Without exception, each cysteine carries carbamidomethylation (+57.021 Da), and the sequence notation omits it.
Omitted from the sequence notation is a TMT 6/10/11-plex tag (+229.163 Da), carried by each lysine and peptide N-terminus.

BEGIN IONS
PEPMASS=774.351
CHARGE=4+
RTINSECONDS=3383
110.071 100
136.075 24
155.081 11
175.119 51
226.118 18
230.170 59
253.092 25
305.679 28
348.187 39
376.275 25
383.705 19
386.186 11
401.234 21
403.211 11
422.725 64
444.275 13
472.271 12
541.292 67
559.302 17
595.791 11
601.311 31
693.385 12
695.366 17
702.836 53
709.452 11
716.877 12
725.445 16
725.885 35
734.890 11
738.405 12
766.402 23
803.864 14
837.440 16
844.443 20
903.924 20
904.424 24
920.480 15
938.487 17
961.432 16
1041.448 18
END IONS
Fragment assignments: 110.071: imm H, 136.075: imm Y, 155.081: int PG, 175.119: y_1, 226.118: int PQ, 230.170: intact tag, 253.092: int HD, 386.186: y_3-NH3, 401.234: b_2, 403.211: y_3, 422.725: y_7^2, 444.275: a_3, 472.271: b_3, 541.292: b_4-H3PO4, 595.791: b_11-H3PO4^2, 601.311: y_5, 695.366: b_6-H3PO4, 702.836: y_12^2, 766.402: b_7-H3PO4, 803.864: y_14^2, 837.440: b_8-H3PO4, 844.443: y_7, 903.924: y_16^2, 904.424: y_16^2 iso1, 938.487: b_9-H3PO4, 961.432: y_17^2
Candidate sequences:
- GNAS[Phospho]PGAATHDSLSDYGPQDSRPTPMR, 99%
Modified residues: phosphorylation on S4 | Molecular formula: C122[13C]4H198N38[15N]O48PS | Calculated monoisotopic mass: 3093.3814 Da | Share of listed intensity explained: 73% | Protein: Transcription factor 20 (TCF20, Q9UGU0) | Protein positions: 963-989 | Protein's organism: Homo sapiens | Measured neutral mass: 3093.375 Da | Stretches of unproven order: G1-N2, S4-H10, S12-L13, S14-D15, Y16-D20, S21-R22, P23-T24, P25-M26

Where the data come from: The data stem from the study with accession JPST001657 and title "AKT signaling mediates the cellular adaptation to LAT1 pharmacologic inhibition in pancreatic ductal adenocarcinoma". The specimen is from Homo sapiens. The proteins underwent trypsin digestion. The mass spectrometer used for acquisition was Q Exactive.